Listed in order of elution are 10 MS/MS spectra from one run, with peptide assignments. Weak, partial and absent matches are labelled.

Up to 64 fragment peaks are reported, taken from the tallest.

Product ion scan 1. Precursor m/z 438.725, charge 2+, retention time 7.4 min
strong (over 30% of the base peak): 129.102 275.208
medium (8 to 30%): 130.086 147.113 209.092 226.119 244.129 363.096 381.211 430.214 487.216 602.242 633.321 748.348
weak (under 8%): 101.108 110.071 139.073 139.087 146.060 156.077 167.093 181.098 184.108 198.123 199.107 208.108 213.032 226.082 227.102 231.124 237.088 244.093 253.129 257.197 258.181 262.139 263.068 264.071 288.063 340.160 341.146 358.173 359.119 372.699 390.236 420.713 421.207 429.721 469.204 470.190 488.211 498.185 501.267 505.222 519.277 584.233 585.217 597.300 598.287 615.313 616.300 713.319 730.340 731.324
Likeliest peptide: no confident match

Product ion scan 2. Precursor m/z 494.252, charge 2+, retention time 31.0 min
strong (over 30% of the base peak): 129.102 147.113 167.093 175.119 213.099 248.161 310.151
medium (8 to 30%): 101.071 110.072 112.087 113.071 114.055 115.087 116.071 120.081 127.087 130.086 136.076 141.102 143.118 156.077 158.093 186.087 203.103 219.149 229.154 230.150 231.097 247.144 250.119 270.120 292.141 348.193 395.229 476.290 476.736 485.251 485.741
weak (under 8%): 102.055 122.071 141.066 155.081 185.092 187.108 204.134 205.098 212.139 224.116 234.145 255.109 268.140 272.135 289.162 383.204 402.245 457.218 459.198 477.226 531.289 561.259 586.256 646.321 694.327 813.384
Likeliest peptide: [Carbamidomethyl]-QRDELNR
Chance of being right: 40%
Fragment matches:
101.071 → immonium Q
102.055 → immonium E
112.087 → immonium R-NH3
158.093 → a1
175.119 → y1
186.087 → b1
272.135 → y2-NH3
289.162 → y2
402.245 → y3
457.218 → b3
485.251 → precursor-H2O²⁺
485.741 → precursor-NH3²⁺
531.289 → y4
586.256 → b4
646.321 → y5
813.384 → b6

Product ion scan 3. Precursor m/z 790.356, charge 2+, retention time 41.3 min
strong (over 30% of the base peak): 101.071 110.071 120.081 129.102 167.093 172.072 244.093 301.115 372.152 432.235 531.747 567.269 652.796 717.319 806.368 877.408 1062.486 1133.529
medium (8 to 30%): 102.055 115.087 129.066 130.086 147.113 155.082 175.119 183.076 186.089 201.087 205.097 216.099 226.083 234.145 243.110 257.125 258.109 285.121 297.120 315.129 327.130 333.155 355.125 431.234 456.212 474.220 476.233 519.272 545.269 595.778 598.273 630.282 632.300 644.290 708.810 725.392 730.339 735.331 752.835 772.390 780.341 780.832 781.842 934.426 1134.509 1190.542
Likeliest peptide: FGQGAHHAAGQAGNEAG
Chance of being right: 99%
Explained intensity: 67%; Bond coverage: 13 of 16; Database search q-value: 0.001
Fragment matches:
101.071 → immonium Q
102.055 → immonium E
110.071 → immonium H
120.081 → immonium F
129.066 → y2-H2O
172.072 → int GN
183.076 → int EA-H2O
186.089 → int GQ
201.087 → int EA
205.097 → b2
216.099 → int NE-CO
226.083 → int NE-H2O
243.110 → int GQG
244.093 → int NE
257.125 → int QGA
258.109 → y3-H2O
297.120 → int NEA-H2O
301.115 → int GNE
315.129 → int NEA
333.155 → b3
372.152 → y4-H2O
531.747 → b11²⁺
567.269 → b12²⁺
595.778 → b13²⁺
598.273 → b6
644.290 → b14-NH3²⁺
652.796 → b14²⁺
708.810 → b15-NH3²⁺
717.319 → b15²⁺
735.331 → b7
752.835 → b16²⁺
781.842 → precursor-NH3²⁺
806.368 → b8
877.408 → b9
934.426 → b10
1062.486 → b11
1133.529 → b12
1190.542 → b13

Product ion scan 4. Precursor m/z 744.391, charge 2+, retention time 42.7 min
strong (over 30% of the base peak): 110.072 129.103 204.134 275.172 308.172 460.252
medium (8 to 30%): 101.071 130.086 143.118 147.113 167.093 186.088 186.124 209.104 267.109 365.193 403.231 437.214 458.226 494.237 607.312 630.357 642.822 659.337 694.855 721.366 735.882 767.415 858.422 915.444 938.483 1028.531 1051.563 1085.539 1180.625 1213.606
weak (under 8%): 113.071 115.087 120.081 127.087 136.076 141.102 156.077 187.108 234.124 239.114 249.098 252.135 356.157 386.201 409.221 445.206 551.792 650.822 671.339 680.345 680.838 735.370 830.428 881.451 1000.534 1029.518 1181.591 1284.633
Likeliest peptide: VAHEINH[Carbamidomethyl]GIGQAGK
Chance of being right: 30%
Fragment matches:
101.071 → immonium Q
110.072 → immonium H
129.103 → y1-H2O
130.086 → y1-NH3
143.118 → a2
147.113 → y1
186.088 → int GQ
186.124 → y2-H2O
187.108 → y2-NH3
204.134 → y2
209.104 → int AH
239.114 → int HE-CO
249.098 → int HE-H2O
267.109 → int HE
275.172 → y3
308.172 → b3
365.193 → int H[Carbamidomethyl]GI
386.201 → y4-NH3
403.231 → y4
409.221 → a4
437.214 → b4
458.226 → b8²⁺
460.252 → y5
494.237 → int HEIN
607.312 → b11²⁺
630.357 → y7
642.822 → b12²⁺
650.822 → y12-NH3²⁺
659.337 → y12²⁺
671.339 → b13²⁺
694.855 → y13²⁺
735.882 → precursor-NH3²⁺
830.428 → a7
858.422 → b7
915.444 → b8
938.483 → y9
1000.534 → a9
1028.531 → b9
1051.563 → y10
1085.539 → b10
1213.606 → b11
1284.633 → b12

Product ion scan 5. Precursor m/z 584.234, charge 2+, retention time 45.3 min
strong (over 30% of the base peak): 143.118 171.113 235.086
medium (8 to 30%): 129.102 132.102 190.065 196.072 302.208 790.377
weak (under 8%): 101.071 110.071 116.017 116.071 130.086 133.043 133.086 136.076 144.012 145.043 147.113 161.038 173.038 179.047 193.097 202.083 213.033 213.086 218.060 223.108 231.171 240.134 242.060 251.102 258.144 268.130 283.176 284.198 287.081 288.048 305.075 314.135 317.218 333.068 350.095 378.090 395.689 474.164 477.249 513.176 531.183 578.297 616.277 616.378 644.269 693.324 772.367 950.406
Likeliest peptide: [Carbamidomethyl]-C[Carbamidomethyl]C[Carbamidomethyl]PDTC[Carbamidomethyl]GIK
Chance of being right: 90%
Explained intensity: 26%; Bond coverage: 7 of 8; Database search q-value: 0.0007
Fragment matches:
129.102 → y1-H2O
130.086 → y1-NH3
133.043 → immonium C(cam)
147.113 → y1
190.065 → a1
218.060 → b1
314.135 → int PDT
317.218 → y3
350.095 → a2
378.090 → b2
395.689 → y7²⁺
474.164 → int C[Carbamidomethyl]PDT
477.249 → y4
578.297 → y5
644.269 → int PDTC[Carbamidomethyl]GI
693.324 → y6
772.367 → y7-H2O
790.377 → y7
950.406 → y8

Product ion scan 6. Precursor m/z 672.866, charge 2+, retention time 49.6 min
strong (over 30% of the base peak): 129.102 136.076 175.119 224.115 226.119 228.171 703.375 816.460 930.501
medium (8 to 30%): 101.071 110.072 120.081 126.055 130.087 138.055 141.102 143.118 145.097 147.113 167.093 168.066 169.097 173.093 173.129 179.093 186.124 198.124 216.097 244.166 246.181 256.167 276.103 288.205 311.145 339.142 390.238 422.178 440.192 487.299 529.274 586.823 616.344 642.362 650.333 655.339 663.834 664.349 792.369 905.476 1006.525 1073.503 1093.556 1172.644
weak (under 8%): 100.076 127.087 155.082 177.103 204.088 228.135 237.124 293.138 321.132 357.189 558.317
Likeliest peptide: ATGK[Carbamidomethyl]NLSEAQLR
Chance of being right: 90%
Explained intensity: 30%; Bond coverage: 9 of 11; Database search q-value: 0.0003
Fragment matches:
101.071 → immonium Q
145.097 → a2
155.082 → b2-H2O
173.093 → b2
175.119 → y1
288.205 → y2
357.189 → int GK[Carbamidomethyl]N
487.299 → y4
529.274 → b5
558.317 → y9²⁺
586.823 → y10²⁺
616.344 → y5
642.362 → b6
664.349 → precursor-NH3²⁺
703.375 → y6
816.460 → y7
930.501 → y8
1172.644 → y10

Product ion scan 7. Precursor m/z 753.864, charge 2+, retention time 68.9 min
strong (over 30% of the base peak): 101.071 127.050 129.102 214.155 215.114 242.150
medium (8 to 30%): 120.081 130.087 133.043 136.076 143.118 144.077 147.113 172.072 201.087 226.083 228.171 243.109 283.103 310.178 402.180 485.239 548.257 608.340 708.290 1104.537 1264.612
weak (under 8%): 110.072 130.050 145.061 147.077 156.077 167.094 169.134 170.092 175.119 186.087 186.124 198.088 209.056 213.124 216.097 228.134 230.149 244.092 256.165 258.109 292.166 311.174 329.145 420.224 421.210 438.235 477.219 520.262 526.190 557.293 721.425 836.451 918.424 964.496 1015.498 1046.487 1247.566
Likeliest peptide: [Carbamidomethyl]-NAGNEQDLGIQYK
Chance of being right: 60%
Fragment matches:
101.071 → immonium Q
129.102 → y1-H2O
130.087 → y1-NH3
136.076 → immonium Y
144.077 → a1
147.113 → y1
172.072 → b1
215.114 → a2
226.083 → b2-NH3
243.109 → b2
283.103 → b3-NH3
292.166 → y2-H2O
310.178 → y2
420.224 → y3-H2O
421.210 → y3-NH3
438.235 → y3
526.190 → b5-NH3
608.340 → y5
721.425 → y6
836.451 → y7
1264.612 → y11

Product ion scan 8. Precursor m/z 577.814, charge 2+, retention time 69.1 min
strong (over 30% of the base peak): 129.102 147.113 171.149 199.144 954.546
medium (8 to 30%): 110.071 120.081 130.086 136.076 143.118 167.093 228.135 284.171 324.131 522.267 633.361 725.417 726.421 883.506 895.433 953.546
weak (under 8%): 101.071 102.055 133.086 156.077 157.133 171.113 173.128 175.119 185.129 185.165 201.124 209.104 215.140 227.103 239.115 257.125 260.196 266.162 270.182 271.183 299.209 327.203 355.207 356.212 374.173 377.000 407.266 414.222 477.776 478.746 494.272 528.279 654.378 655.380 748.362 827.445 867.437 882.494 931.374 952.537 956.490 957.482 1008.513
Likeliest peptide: VVEH[Carbamidomethyl]PEFLK
Chance of being right: 75%
Fragment matches:
102.055 → immonium E
110.071 → immonium H
120.081 → immonium F
129.102 → y1-H2O
130.086 → y1-NH3
147.113 → y1
171.149 → a2
199.144 → b2
227.103 → int PE
260.196 → y2
324.131 → int EH[Carbamidomethyl]
374.173 → int PEF
407.266 → y3
414.222 → y6²⁺
478.746 → y7²⁺
494.272 → a4
522.267 → b4
528.279 → y8²⁺
633.361 → y5
748.362 → b6
827.445 → y6
867.437 → a7
895.433 → b7
956.490 → y7
1008.513 → b8

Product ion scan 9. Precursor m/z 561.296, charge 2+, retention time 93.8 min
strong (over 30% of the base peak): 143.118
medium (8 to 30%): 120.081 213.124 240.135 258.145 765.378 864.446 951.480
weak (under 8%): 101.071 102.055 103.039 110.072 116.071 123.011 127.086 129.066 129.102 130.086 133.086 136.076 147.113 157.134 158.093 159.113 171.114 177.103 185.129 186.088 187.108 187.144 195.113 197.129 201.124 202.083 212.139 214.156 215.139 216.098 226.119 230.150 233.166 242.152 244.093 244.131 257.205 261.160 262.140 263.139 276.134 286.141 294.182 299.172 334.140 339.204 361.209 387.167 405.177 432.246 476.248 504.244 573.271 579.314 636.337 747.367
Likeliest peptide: [Carbamidomethyl]-LSVEGFAVDK
Chance of being right: 85%
Explained intensity: 67%; Bond coverage: 9 of 9; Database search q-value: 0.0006
Fragment matches:
102.055 → immonium E
120.081 → immonium F
129.102 → y1-H2O
130.086 → y1-NH3
143.118 → a1
147.113 → y1
159.113 → int SV-CO
171.114 → b1
187.108 → int SV
230.150 → a2
240.135 → b2-H2O
244.131 → y2-H2O
258.145 → b2
262.140 → y2
276.134 → int GFA
286.141 → int VEG
334.140 → int EGF
339.204 → b3-H2O
361.209 → y3
405.177 → int EGFA
432.246 → y4
476.248 → y9²⁺
579.314 → y5
636.337 → y6
747.367 → y7-H2O
765.378 → y7
864.446 → y8
951.480 → y9

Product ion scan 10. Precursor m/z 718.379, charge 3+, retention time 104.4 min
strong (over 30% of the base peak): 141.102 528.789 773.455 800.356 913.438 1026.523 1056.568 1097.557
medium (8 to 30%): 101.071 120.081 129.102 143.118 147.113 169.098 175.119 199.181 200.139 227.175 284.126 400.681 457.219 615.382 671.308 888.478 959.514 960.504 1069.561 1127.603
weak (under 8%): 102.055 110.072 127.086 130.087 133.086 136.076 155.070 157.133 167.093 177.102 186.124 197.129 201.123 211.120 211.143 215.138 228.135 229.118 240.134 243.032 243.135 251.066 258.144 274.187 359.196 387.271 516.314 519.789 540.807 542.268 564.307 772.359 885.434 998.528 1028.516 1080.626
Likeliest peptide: [Carbamidomethyl]-AREQEELLAPADGTVELVR
Chance of being right: 45%
Other contenders: ARE[Carbamidomethyl]QEELLAPADGTVELVR (prob. 20%)
Same sequence; the site is what is uncertain.
Fragment matches under the best match:
101.071 → a1
102.055 → immonium E
141.102 → int AP-CO
169.098 → int AP
175.119 → y1
199.181 → int LL-CO
201.123 → int TV
215.138 → int EL-CO
227.175 → int LL
229.118 → int VE
240.134 → int APA
243.135 → int EL
258.144 → int GTV
274.187 → y2
284.126 → int PAD
387.271 → y3
400.681 → b6²⁺
457.219 → b7²⁺
516.314 → y4
519.789 → y10-H2O²⁺
528.789 → y10²⁺
542.268 → b4
564.307 → y11²⁺
615.382 → y5
671.308 → b5
772.359 → a6
773.455 → y7
800.356 → b6
888.478 → y8
913.438 → b7
959.514 → y9
998.528 → a8
1026.523 → b8
1056.568 → y10
1069.561 → a9
1097.557 → b9
1127.603 → y11

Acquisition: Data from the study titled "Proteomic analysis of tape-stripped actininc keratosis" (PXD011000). Sample from Homo sapiens. The study evaluates tape stripping of the stratum corneum as a non-invasive way to profile the skin proteome in actinic keratosis. Tape strips from lesional and normal skin of five patients were analysed by label-free LC-MS/MS, each in two technical replicate injections. Experimental condition: material: skin stratum corneum (tape strip); clinical group: actinic keratosis lesion. Digest: trypsin. Note that the data were acquired on Q Exactive with HCD fragmentation.